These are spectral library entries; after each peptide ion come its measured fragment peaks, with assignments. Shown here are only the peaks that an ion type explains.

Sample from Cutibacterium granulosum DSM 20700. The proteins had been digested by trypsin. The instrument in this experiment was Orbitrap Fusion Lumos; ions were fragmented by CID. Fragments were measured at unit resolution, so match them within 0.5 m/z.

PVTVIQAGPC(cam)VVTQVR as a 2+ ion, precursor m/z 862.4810
[369.34,65] (a4); [379.23,97] (b4-H2O);
[397.21,138] (b4); [398.32,36] (b4 isotope);
[402.23,37] (y3); [492.39,55] (b5-H2O);
[503.34,195] (y4); [510.40,127] (b5);
[511.40,55] (b5 isotope); [602.39,163] (y5);
[603.27,69] (y5 isotope); [620.34,51] (b6-H2O);
[638.43,241] (b6); [639.44,44] (b6 isotope);
[681.50,36] (a7); [691.47,132] (b7-H2O);
[709.42,428] (b7); [710.37,81] (b7 isotope);
[748.46,64] (b8-H2O); [766.50,184] (b8);
[767.39,49] (b8 isotope); [844.57,78] (y7-NH3);
[958.57,456] (y8); [959.55,183] (y8 isotope);
[1015.62,1000] (y9); [1016.62,286] (y9 isotope);
[1086.63,448] (y10); [1087.63,213] (y10 isotope);
[1122.66,49] (b11); [1123.70,33] (b11 isotope);
[1214.71,373] (y11); [1215.70,162] (y11 isotope);
[1221.76,130] (b12); [1222.85,37] (b12 isotope);
[1322.77,36] (b13); [1327.74,182] (y12);
[1426.83,37] (y13); [1450.82,44] (b14);
[1451.77,33] (b14 isotope); [1549.96,81] (b15);
[1551.00,29] (b15 isotope)
How sure: 99%